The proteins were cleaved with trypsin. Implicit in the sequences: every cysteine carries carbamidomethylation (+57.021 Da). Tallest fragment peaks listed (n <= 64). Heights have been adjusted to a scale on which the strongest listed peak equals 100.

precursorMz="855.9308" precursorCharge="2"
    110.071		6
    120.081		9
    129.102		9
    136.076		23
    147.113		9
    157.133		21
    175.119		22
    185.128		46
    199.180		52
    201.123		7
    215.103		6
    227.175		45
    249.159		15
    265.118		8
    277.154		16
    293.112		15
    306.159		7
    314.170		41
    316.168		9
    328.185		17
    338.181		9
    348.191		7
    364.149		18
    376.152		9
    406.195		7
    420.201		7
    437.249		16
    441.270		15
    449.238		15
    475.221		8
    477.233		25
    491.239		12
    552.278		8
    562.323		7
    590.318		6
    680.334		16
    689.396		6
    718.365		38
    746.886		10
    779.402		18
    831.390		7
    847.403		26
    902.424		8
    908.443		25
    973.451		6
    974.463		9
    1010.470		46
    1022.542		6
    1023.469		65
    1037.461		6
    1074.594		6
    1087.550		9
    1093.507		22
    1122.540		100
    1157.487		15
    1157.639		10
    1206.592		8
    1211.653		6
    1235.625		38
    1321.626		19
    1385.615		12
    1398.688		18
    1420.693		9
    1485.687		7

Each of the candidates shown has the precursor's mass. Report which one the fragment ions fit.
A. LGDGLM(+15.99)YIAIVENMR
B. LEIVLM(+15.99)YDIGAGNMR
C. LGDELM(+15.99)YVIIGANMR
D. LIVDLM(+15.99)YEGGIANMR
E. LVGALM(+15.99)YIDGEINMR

D

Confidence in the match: very high, 99%
Annotation: y1 = 175.119; y2 = 306.159; y3 = 420.201; y4 = 491.239; y7 = 718.365; y8 = 847.403; y9 = 1010.470; y12 = 1385.615; b2 = 227.175; b4 = 441.270; y10-CH4SO = 1093.507; y11-CH4SO = 1206.592; y13-CH4SO = 1420.693; a2 = 199.180; internal IVD = 328.185; internal DLM(+15.99) = 376.152; internal VDLM(+15.99) = 475.221; imm. Y = 136.076